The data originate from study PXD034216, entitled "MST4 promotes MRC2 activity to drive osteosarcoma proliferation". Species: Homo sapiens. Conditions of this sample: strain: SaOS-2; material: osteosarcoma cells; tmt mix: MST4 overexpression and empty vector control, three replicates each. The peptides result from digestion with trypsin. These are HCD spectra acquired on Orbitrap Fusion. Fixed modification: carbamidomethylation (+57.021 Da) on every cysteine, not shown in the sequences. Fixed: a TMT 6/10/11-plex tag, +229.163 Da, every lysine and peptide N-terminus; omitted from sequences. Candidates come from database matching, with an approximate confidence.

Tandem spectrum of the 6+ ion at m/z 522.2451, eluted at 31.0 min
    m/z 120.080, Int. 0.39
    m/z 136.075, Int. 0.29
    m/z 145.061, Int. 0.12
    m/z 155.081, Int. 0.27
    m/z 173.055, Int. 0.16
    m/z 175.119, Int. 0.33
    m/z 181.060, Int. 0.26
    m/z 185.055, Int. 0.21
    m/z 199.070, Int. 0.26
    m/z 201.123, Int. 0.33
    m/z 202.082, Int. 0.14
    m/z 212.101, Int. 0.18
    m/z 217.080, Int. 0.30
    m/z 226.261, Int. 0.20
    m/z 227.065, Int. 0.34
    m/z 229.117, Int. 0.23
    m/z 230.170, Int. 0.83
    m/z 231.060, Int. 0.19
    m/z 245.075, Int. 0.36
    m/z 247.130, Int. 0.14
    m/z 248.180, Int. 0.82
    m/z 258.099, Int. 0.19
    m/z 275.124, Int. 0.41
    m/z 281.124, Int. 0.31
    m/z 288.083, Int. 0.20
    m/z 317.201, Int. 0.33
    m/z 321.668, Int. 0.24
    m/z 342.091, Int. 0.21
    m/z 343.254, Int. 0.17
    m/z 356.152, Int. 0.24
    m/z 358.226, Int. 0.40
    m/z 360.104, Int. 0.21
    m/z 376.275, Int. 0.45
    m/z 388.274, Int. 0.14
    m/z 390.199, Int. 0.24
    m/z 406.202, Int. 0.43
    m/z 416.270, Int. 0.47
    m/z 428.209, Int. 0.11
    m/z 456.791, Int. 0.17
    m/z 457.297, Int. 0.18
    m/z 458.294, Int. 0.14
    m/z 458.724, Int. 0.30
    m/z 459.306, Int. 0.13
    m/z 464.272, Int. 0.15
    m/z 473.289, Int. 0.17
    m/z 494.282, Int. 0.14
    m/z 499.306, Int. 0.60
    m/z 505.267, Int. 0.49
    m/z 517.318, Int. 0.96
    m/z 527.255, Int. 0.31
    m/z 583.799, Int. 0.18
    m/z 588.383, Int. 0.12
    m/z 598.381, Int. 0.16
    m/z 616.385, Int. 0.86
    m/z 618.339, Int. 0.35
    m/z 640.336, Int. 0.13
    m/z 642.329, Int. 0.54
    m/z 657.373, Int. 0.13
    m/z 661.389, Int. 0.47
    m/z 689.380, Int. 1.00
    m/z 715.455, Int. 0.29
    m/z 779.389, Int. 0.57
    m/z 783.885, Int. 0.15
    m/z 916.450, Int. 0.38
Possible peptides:
1. SVTVVEDDEDEDGDDLLHHHHVSGSR [99%]
Formula: C126[13C]4H199N38[15N]O51 | Precursor mass error: -0.4 ppm | Source protein: Isoform C of Prelamin-A/C (LMNA, P02545-2) | Position in protein: 546-571 | Protein's organism: Homo sapiens | Stretches of unproven order: E6-D12, G13-D15, S23-S25
Ion assignments: 145.061: internal SG, 173.055: internal DG, 175.119: y1, 201.123: internal VT, 217.080: internal ED-CO, 227.065: internal ED-H2O, 229.117: internal VE, 230.170: intact tag, 231.060: internal DD, 245.075: internal ED, 247.130: internal HH-CO, 275.124: internal HH, 288.083: internal DGD, 317.201: b1, 321.668: y6++, 342.091: internal EDD-H2O, 360.104: internal EDD, 388.274: a2, 390.199: y7++, 406.202: y4, 416.270: b2, 458.724: y8++, 499.306: b3-H2O, 505.267: y5, 517.318: b3, 527.255: y9++, 583.799: y10++, 598.381: b4-H2O, 616.385: b4, 640.336: y11++, 642.329: y6, 715.455: b5, 779.389: y7, 783.885: y14++, 916.450: y8